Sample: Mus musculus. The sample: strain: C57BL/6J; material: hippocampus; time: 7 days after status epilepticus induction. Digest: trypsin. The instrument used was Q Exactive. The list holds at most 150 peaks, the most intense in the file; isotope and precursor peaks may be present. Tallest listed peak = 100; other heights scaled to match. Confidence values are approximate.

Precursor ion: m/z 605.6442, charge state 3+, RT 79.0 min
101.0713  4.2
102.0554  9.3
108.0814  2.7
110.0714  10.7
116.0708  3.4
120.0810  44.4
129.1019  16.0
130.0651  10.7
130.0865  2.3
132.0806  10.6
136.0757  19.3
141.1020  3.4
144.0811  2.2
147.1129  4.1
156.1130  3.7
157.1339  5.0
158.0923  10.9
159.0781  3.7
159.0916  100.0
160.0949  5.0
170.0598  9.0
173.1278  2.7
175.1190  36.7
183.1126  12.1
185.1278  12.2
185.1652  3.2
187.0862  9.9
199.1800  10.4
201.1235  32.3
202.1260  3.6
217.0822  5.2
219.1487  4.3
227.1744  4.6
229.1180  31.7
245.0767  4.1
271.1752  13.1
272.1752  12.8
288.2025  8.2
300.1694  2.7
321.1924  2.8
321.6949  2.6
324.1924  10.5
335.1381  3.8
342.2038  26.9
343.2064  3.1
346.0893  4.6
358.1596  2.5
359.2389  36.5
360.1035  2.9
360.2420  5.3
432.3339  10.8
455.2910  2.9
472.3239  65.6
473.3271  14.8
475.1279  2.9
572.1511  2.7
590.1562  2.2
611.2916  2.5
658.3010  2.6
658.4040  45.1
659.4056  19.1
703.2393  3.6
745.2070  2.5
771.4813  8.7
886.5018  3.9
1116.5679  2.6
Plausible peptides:
1. EVLLDEDDDLWIALR	0.99
Mods: none
Theoretical neutral mass: 1813.9098 Da
Precursor mass error: +0.5 ppm
Explained intensity: 72%
From protein: Syntaxin-binding protein 1 (Stxbp1, O08599)
Residues: 278-292
Species: Mus musculus
Neutral mass: 1813.911 Da
Order not shown by the fragments: E1-V2, D5-E6
Interpreted peaks: a1 = 102.0554, IA-28 internal = 157.1339, y1-17 = 158.0923, imm(W) = 159.0916, imm(W) isotope = 160.0949, y1 = 175.1190, IA internal = 185.1278, LL-28 internal = 199.1800, a2 = 201.1235, a2 isotope = 202.1260, DE-28 internal = 217.0822, LL internal = 227.1744, b2 = 229.1180, DE internal = 245.0767, y2-17 = 271.1752, LW-28 internal = 272.1752, y2 = 288.2025, LW internal = 300.1694, y5-17^2+ = 321.1924, b3-18 = 324.1924, b3 = 342.2038, b3 isotope = 343.2064, DDD internal = 346.0893, LDE internal = 358.1596, y3 = 359.2389, DED internal = 360.1035, y3 isotope = 360.2420, b4 = 455.2910, y4 = 472.3239, y4 isotope = 473.3271, DEDD internal = 475.1279, y5 = 658.4040, y5 isotope = 659.4056, y6 = 771.4813, y9 = 1116.5679